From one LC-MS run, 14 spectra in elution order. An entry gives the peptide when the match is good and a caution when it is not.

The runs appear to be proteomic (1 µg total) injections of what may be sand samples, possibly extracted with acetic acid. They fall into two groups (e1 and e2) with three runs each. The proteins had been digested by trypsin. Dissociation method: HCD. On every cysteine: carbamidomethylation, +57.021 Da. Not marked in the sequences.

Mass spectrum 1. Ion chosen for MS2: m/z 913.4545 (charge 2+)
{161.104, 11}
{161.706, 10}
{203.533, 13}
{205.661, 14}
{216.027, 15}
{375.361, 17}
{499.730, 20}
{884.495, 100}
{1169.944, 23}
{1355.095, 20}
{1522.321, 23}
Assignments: nothing assigned
Sequences that fit: not identified

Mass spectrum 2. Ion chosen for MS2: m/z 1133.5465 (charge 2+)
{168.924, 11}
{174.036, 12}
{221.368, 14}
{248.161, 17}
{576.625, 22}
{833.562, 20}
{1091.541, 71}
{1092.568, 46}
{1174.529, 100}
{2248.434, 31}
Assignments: nothing assigned
Sequences that fit: no peptide assigned

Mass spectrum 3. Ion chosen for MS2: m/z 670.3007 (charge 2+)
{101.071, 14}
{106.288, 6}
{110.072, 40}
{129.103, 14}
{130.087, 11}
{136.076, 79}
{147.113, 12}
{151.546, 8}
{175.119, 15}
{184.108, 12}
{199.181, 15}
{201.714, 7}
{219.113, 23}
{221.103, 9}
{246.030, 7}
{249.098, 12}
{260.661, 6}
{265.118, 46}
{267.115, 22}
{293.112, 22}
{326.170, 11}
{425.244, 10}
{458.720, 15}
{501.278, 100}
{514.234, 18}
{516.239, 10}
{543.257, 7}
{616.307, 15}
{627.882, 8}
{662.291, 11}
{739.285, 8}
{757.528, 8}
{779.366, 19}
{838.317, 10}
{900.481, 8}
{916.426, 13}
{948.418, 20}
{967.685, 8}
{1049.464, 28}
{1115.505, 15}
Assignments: Imm-Q 101.07; Imm-H 110.07; Imm-Y 136.08; y1 175.12; a2 267.12; y7++ 458.72; y4 501.28; y8-NH3++ 514.23; y5 616.31; y6 779.37; b6 838.32; y7 916.43
Sequences that fit:
1) YMQHYDPQTR selected as M+1 | 99%
PTMs: none | Formula: C58H83N17O18S | Matched intensity: 50%

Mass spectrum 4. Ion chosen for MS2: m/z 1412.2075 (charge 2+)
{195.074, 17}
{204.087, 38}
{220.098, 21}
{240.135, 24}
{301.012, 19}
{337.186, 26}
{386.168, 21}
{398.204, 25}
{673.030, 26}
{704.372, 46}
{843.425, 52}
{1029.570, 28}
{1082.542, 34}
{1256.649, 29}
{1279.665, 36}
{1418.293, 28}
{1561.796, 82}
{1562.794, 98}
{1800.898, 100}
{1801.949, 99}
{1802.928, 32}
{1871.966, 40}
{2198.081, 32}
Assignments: internal AAP 240.14; internal APAP 337.19; b4 386.17; internal PTAQ 398.20; y17-H2O++ 843.43; y12 1279.67; y15 1561.80; y15 iso1 1562.79; y18 1800.90; y19 1871.97; y23 2198.08
Sequences that fit:
1) AQDAAPAPASAAPAAPNAPTPTAQQQPSPK selected as M+1 | 60%

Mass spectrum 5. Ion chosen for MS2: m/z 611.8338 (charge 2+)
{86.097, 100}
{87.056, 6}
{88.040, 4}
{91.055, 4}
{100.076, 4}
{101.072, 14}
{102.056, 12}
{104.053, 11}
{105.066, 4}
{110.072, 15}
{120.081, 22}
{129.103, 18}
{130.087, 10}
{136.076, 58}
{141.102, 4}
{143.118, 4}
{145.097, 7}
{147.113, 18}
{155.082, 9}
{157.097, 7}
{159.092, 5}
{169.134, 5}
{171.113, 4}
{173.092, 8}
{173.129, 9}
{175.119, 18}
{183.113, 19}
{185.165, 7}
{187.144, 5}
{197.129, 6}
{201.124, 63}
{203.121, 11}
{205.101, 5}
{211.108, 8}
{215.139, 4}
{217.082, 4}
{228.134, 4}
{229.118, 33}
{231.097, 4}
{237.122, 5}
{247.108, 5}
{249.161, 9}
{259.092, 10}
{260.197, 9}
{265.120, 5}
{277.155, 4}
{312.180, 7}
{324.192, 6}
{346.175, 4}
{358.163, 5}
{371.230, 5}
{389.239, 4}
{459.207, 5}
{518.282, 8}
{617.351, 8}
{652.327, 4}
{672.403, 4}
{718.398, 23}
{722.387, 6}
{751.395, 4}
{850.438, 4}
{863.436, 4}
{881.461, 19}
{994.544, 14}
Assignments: Imm-L/I 86.10; a1 102.06; y1-H2O 129.10; y1-NH3 130.09; Imm-Y 136.08; y1 147.11; a2 201.12; b2-H2O 211.11; b2 229.12; internal EE-CO 231.10; internal YT-CO 237.12; internal YT-H2O 247.11; internal LY-CO 249.16; internal EE 259.09; y2 260.20; internal YT 265.12; internal LY 277.16; b3-H2O 324.19; internal VEE 358.16; y3-H2O 371.23; y3 389.24; internal TVEE 459.21; y4 518.28; y5 617.35; y6 718.40; y7 881.46; y8 994.54
Sequences that fit:
1) EVLYTVEEIK | 99%
PTMs: none | Formula: C56H91N11O19 | Matched intensity: 64% | Cleavage: one end was not made by the enzyme

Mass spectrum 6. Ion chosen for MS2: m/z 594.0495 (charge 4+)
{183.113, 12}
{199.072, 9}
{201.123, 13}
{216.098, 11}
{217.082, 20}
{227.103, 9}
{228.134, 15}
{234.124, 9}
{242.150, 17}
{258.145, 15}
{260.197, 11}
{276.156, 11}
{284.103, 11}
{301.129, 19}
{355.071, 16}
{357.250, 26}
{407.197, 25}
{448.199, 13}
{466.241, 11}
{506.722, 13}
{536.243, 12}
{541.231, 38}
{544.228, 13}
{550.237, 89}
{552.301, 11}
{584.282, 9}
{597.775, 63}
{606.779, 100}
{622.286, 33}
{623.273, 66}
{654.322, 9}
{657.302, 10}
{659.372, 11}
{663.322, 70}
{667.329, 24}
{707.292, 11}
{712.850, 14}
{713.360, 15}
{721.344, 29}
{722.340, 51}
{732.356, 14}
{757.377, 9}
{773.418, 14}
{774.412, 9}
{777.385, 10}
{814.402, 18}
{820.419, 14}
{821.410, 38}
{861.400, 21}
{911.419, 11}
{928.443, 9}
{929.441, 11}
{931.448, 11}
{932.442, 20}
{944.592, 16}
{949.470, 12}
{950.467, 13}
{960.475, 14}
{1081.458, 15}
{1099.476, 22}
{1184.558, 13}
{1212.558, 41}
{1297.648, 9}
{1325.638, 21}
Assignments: internal SL-H2O 183.11; internal ES-H2O 199.07; internal SL 201.12; internal ES 217.08; internal PE 227.10; internal VQ 228.13; y2-H2O 258.15; y2 276.16; y3 407.20; b8++ 506.72; y4 536.24; b9-H2O++ 541.23; b9++ 550.24; b10-H2O++ 597.78; b10++ 606.78; y5 623.27; b11-H2O++ 654.32; b5 657.30; b11++ 663.32; b12++ 712.85; y6 722.34; y7 821.41; y8-NH3 932.44; y8 949.47; y8 iso1 950.47; b9-H2O 1081.46; b9 1099.48; a10 1184.56; b10 1212.56; a11 1297.65; b11 1325.64
Sequences that fit:
1) MMHTRPEESLLVQVVSQ[Deamidated]MEK | 99%
PTMs: deamidation on Q17 | Formula: C100H169N27O33S3 | Matched intensity: 64%

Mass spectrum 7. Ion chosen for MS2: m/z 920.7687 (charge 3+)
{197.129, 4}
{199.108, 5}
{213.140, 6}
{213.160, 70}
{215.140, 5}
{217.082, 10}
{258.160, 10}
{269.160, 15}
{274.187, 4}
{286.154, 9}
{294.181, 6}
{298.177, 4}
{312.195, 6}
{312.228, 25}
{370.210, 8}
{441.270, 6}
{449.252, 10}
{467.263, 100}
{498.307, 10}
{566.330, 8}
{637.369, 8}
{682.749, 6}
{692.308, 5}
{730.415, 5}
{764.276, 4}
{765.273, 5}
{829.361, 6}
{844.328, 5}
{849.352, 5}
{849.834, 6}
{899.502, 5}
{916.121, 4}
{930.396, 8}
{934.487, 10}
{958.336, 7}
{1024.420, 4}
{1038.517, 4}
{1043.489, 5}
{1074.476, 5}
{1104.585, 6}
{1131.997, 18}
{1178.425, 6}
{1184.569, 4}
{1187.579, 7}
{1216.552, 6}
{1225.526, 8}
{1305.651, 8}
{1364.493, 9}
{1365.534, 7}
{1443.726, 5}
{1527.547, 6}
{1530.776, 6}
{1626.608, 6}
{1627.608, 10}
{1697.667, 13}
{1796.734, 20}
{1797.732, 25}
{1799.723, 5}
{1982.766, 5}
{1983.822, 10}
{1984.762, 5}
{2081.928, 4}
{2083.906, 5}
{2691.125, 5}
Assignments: internal VP 197.13; internal PT 199.11; b2 213.16; internal TL 215.14; internal TD 217.08; internal VW-CO 258.16; y2 269.16; internal VW 286.15; internal PTL-H2O 294.18; internal VPT 298.18; internal PTL 312.20; b3 312.23; y3 370.21; y4-H2O 449.25; y4 467.26; b4 498.31; y5 566.33; y6 637.37; b14-H2O++ 829.36; y8 899.50; y20++ 1132.00; y12 1305.65
Sequences that fit:
1) VIVWPTDEMCSHGYADYVAVPTLH | 90%
PTMs: only the fixed ones | Formula: C125H182N30O37S2 | Matched intensity: 55% | Cleavage: one end was not made by the enzyme

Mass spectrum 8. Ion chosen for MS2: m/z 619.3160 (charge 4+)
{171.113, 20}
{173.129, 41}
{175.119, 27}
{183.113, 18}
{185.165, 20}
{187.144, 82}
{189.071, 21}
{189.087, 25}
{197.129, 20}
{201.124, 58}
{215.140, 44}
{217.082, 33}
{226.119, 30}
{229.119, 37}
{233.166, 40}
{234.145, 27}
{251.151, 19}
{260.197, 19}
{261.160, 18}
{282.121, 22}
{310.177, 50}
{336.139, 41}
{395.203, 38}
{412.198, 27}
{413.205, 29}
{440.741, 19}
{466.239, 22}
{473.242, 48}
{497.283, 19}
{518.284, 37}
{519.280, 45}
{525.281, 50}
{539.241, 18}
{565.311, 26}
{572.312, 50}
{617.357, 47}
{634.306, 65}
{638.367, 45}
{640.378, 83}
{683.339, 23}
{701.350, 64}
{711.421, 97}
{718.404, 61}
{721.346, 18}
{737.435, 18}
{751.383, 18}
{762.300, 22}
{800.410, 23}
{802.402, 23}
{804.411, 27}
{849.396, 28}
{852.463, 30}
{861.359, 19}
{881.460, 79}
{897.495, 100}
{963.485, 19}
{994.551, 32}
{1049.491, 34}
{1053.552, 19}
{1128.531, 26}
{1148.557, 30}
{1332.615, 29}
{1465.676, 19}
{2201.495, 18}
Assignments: b2 171.11; y2 234.15; y5 519.28; y6 634.31; y21+++ 701.35; y8 804.41; y11 1049.49; y12 1148.56
Sequences that fit:
1) LGAEVTAVEFLGHVGGMGIDGEVSK selected as M+2 | 90%
PTMs: none | Formula: C108H174N28O36S | Matched intensity: 14%

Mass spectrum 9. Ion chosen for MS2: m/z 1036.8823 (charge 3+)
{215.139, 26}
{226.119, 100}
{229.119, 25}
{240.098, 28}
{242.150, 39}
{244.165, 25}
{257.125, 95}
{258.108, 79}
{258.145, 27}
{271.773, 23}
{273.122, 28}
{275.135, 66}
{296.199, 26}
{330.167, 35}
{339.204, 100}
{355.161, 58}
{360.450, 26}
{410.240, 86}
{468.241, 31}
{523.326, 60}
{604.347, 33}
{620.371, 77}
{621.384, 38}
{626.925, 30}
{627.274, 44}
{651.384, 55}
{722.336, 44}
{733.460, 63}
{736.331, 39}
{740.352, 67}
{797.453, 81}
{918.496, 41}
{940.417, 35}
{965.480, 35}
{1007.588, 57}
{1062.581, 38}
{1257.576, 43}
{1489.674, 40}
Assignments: y2-H2O 257.13; y2-NH3 258.11; b3 273.12; y2 275.14; internal TVE 330.17; internal LPQ 339.20; internal PEQ 355.16; internal PQLA 410.24; internal PQLAI 523.33; b6 627.27; internal PQLAIQ 651.38; b7 740.35; y7 797.45; y9 1007.59
Sequences that fit:
1) GTNPEQISSTLSTDGVLTVEAPLPQLAIQQ selected as M+1 | 60%

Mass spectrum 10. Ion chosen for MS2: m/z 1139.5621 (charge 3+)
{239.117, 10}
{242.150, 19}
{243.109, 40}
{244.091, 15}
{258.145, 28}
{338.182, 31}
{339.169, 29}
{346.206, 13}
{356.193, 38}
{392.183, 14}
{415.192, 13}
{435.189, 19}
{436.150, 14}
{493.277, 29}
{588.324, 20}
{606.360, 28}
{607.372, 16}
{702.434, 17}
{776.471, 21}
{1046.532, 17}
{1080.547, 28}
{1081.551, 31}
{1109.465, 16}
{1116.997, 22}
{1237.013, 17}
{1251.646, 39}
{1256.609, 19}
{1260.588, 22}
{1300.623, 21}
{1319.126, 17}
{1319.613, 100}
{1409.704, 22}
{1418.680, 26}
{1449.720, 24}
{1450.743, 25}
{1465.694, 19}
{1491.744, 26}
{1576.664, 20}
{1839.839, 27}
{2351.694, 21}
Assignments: internal LAG 242.15; b2 243.11; y2-NH3 258.15; b3-H2O 338.18; b3-NH3 339.17; y3 346.21; b3 356.19; y4 493.28; y5 606.36; y7 776.47; y18 1839.84
Sequences that fit:
1) QNLLQSVLWDQHLAGSMDNGGNMEAVLFAQK selected as M+2 | 45%
2) QNLLQSVLWDQHLAGSMDN[Deamidated]GGNMEAVLFAQK selected as M+1 | 5%
A deamidated peptide is hard to tell from a heavier isotope of the unmodified one.

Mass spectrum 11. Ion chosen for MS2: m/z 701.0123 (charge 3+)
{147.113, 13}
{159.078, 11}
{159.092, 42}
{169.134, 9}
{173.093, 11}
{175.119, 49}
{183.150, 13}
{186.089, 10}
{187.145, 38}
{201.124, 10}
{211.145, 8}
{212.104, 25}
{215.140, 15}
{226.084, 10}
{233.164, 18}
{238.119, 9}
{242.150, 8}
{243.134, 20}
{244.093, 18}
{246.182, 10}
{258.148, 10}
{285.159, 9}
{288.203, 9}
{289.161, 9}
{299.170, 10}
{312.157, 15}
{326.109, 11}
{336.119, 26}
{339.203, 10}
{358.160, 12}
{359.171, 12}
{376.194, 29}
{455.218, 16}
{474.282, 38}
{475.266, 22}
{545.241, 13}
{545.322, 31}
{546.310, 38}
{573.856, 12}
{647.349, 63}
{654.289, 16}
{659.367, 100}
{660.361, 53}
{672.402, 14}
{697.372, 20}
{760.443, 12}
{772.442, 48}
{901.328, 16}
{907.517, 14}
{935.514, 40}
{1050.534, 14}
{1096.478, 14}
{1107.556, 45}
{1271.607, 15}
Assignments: Imm-W 159.09; y1 175.12; internal NA 186.09; a2 187.15; b2 215.14; internal LQ 242.15; internal EL 243.13; internal QD 244.09; y2 288.20; internal LNA 299.17; internal YGD 336.12; internal DEL 358.16; y3 474.28; y4 545.32; y5 659.37; y6 772.44; y7 935.51; y8 1050.53; y9 1107.56
Sequences that fit:
1) TLQDELEYGDYLNAWLR selected as M+2 | 99%
PTMs: none | Formula: C95H139N23O31 | Matched intensity: 49%

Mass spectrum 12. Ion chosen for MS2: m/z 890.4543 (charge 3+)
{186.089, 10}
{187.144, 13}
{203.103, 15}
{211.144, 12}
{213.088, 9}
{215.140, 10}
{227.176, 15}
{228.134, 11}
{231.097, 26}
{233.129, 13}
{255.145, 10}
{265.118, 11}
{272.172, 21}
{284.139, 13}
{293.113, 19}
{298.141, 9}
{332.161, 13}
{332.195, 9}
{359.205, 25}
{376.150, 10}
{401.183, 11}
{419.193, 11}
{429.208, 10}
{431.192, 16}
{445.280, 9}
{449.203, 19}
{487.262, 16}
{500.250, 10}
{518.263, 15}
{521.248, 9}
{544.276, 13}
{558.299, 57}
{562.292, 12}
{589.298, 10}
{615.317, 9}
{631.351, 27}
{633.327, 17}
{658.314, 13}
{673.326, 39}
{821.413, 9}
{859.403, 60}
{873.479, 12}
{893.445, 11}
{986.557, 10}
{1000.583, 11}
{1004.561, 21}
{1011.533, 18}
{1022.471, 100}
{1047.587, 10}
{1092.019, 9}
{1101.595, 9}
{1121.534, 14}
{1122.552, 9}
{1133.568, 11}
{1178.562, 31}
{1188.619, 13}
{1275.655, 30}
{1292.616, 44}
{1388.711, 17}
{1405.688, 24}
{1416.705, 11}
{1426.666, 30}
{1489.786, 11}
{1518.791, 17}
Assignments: internal TE-CO 203.10; internal TE-H2O 213.09; internal II 227.18; internal IN 228.13; internal TE 231.10; y2-NH3 255.15; y2 272.17; internal APY 332.16; y3 359.21; internal PYAS 419.19; b4-H2O 431.19; b4 449.20; y4 487.26; internal PYASV 518.26; b5-H2O 544.28; y5 558.30; b5 562.29; b6-H2O 615.32; b6 633.33; y6 673.33; y7 859.40; b8 893.45; y8 1022.47; y9 1121.53; y10 1178.56; y11 1292.62; y12 1405.69; y13 1518.79
Sequences that fit:
1) FATEIAPYASVIINGVYWDAQSPR selected as M+1 | 99%
PTMs: none | Formula: C124H182N30O36 | Matched intensity: 59%

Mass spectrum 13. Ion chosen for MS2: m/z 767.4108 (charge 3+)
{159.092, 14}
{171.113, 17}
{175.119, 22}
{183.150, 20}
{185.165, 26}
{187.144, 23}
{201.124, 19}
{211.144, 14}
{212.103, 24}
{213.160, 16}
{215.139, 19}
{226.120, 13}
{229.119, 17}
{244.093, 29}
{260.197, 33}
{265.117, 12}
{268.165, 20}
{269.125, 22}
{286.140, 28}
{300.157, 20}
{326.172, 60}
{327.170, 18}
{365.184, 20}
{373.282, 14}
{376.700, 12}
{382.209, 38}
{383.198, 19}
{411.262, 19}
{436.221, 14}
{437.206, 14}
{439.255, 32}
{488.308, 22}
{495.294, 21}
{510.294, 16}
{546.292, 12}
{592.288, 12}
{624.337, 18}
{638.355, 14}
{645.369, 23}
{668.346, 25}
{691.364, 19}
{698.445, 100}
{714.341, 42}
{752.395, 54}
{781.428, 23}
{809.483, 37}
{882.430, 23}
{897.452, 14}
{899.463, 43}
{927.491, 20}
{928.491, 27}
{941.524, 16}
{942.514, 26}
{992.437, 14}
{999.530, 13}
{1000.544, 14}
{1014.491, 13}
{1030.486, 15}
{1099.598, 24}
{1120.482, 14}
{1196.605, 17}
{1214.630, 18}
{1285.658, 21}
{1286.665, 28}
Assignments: internal GL 171.11; internal PI-CO 183.15; y3++ 187.14; internal ID-CO 201.12; internal PI 211.14; b2 212.10; internal QP 226.12; internal ID 229.12; internal DQ 244.09; y2 260.20; internal PGL 268.17; b3 269.13; internal LAD 300.16; internal PID 326.17; b4-NH3 365.18; y3 373.28; b4 382.21; internal PIDI 439.26; y4 488.31; b5 495.29; internal PGLIE 510.29; b6 624.34; internal PGLIEQ 638.36; y13-NH3++ 691.36; y6 698.45; b7 752.40; y7-NH3 809.48; b8-NH3 882.43; b8 899.46; y8 941.52; y10 1099.60; y11 1214.63; y12 1285.66; y12 iso1 1286.67
Sequences that fit:
1) NPGLIEQFLADGTDQPIDILK selected as M+3 | 99%
PTMs: none | Formula: C103H165N25O34 | Matched intensity: 62%

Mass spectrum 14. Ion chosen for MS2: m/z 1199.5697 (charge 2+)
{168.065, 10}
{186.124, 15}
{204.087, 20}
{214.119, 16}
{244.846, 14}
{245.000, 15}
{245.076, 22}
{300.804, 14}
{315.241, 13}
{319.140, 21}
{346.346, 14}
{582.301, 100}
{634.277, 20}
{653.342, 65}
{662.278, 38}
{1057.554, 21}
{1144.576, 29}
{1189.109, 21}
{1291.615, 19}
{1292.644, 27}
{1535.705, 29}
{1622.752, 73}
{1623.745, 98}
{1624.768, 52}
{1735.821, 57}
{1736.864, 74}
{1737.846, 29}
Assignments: internal NV-CO 186.12; internal NV 214.12; b2 245.08; internal FGN 319.14; y4 582.30; y5 653.34; b6 662.28; y9 1057.55; y10 1144.58; y13 1535.71; y14 1622.75; y14 iso1 1623.75; y15 1735.82
Sequences that fit:
1) DEFGNVISDEFSGSFLAPFYR selected as M+1 | 90%
PTMs: none | Formula: C111H153N25O35 | Matched intensity: 63%